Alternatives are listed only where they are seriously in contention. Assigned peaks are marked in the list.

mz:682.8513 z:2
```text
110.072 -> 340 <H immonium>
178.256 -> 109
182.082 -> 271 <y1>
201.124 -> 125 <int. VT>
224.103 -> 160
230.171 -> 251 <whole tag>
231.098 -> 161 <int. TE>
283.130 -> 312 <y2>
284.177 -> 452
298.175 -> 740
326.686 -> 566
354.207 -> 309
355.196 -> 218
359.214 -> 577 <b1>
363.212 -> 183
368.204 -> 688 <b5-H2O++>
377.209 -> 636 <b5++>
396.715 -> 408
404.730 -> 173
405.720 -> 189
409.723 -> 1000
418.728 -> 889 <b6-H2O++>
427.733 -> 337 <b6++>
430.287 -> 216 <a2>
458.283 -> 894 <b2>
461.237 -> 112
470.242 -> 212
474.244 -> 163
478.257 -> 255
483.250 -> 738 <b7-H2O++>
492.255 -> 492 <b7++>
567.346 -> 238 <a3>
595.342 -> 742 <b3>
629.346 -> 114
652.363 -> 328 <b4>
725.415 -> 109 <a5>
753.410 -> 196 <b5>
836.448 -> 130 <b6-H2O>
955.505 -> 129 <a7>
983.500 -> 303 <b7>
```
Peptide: (+229.16)-EVHGTTEVTY
Probability correct: 0.99
Modified residues: a TMT 6/10/11-plex tag on the N-terminus | Formula: C57[13C]4H94N13[15N]O21 | Bonds covered: 9 of 9 | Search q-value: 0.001 | Stretches of unproven order: none

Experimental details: Sample source (organism): Desulfitobacterium hafniense DCB-2. Experimental condition: strain: DCB-2; material: cells; extract: OFF-Gel peptide fraction; fraction: 01. Digestion protease: trypsin. The mass spectrometer used was Orbitrap Fusion Lumos, with HCD as the fragmentation method.